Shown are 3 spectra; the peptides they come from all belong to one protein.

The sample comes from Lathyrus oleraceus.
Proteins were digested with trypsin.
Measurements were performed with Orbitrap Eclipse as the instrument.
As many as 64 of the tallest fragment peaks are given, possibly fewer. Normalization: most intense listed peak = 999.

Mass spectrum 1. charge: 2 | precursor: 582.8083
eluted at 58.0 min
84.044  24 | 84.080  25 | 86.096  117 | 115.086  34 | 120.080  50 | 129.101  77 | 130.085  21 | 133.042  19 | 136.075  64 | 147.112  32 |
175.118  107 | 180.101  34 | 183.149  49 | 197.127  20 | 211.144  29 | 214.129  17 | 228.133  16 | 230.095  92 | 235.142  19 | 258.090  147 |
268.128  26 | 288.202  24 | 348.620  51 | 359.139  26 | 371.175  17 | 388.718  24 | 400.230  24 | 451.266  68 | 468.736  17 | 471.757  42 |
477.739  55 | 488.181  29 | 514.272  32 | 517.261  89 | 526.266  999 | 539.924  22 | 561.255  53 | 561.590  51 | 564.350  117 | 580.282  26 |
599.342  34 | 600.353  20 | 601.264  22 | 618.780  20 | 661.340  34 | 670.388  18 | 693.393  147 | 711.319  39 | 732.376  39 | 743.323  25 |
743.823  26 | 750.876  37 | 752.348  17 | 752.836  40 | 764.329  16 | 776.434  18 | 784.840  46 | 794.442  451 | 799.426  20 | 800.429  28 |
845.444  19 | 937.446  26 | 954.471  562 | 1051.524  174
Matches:
- IPC(cam)TELYIR	99%
Interpreted peaks: y1 at 175.118; y2 at 288.202; y3 at 451.266; y4 at 564.350; y5 at 693.393; y6 at 794.442; y7 at 954.471; y7++ at 477.739; y8 at 1051.524; y8++ at 526.266; b2 at 211.144; b3 at 371.175; b5 at 601.264; y6-H2O at 776.434; y6-H2O++ at 388.718; y7-NH3 at 937.446; y7-H2O++ at 468.736; y8-H2O++ at 517.261; a2 at 183.149; PC(cam)-CO internal at 230.095; PC(cam) internal at 258.090; PC(cam)T internal at 359.139; PC(cam)TE internal at 488.181; PC(cam)TELY internal at 764.329; imm E-H2O at 84.044; imm L/I at 86.096; imm C(cam) at 133.042; imm Y at 136.075

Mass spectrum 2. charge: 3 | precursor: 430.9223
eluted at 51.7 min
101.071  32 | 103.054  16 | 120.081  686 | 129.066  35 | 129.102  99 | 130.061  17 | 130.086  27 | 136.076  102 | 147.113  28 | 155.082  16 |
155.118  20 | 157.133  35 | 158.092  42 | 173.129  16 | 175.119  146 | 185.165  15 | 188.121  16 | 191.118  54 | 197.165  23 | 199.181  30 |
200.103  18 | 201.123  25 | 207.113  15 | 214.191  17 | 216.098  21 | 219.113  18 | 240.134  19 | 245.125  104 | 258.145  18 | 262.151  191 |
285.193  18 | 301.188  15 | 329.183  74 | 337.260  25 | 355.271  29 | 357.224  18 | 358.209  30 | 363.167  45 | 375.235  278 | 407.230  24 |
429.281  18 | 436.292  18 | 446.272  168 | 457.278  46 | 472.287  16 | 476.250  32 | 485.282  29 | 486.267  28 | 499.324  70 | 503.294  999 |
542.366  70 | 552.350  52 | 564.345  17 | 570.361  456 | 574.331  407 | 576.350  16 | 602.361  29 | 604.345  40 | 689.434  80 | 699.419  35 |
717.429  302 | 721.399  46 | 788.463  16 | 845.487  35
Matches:
- KLISGAFAGAISR	99%
Interpreted peaks: y1 at 175.119; y2 at 262.151; y3 at 375.235; y3++ at 188.121; y4 at 446.272; y5 at 503.294; y6 at 574.331; y7 at 721.399; b3 at 355.271; b5 at 499.324; b6 at 570.361; b7 at 717.429; b8 at 788.463; b9 at 845.487; y1-NH3 at 158.092; y2-NH3 at 245.125; y3-H2O at 357.224; y3-NH3 at 358.209; y5-H2O at 485.282; y5-NH3 at 486.267; b3-H2O at 337.260; b6-H2O at 552.350; b7-H2O at 699.419; a2 at 214.191; a6 at 542.366; a7 at 689.434; GA-CO internal at 101.071; GA internal at 129.066; IS-CO internal at 173.129; AF-CO internal at 191.118; AGA internal at 200.103; IS internal at 201.123; SGA internal at 216.098; AF internal at 219.113; ISG-H2O internal at 240.134; ISG internal at 258.145; ISGA internal at 329.183; SGAF internal at 363.167; imm F at 120.081

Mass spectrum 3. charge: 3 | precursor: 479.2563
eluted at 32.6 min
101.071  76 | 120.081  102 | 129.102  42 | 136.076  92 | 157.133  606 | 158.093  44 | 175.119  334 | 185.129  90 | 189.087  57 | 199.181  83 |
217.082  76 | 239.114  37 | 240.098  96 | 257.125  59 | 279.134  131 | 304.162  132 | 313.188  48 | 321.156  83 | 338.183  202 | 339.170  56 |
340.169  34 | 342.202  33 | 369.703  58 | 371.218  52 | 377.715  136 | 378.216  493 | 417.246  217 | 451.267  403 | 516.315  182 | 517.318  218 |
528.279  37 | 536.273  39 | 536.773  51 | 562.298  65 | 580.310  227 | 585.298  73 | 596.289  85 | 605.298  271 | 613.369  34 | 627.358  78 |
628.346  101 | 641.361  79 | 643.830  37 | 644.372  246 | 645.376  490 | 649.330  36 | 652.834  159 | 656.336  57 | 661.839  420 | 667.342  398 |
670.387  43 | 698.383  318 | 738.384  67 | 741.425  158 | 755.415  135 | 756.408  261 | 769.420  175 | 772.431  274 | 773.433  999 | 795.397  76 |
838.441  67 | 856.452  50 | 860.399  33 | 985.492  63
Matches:
- IIREEGASELYR	99%
Interpreted peaks: y1 at 175.119; y2 at 338.183; y3 at 451.267; y4 at 580.310; y5 at 667.342; y6 at 738.384; y7 at 795.397; y10++ at 605.298; y11++ at 661.839; b5 at 641.361; b6 at 698.383; b7 at 769.420; b8 at 856.452; b9 at 985.492; y1-NH3 at 158.093; y2-NH3 at 321.156; y4-H2O at 562.298; y5-H2O at 649.330; y10-H2O++ at 596.289; y11-H2O++ at 652.834; b8-H2O at 838.441; a2 at 199.181; a5 at 613.369; a6 at 670.387; a7 at 741.425; IREE internal at 528.279; imm Y at 136.076
Apparently also in the isolation window: AIQQVLER (2+), giving b2 at 185.129; y2 at 304.162; b3 at 313.188; y3 at 417.246; y4 at 516.315; y5 at 644.372; y6 at 772.431

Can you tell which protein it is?
Adenine nucleotide transporter bt1 (KIW84_060801, A0A9D4W3W1, Pisum sativum).

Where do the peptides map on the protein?
IPCTELYIR (81-89), KLISGAFAGAISR (136-148), IIREEGASELYR (272-283).

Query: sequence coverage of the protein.
They cover 8% of the protein, 34 of its 415 residues.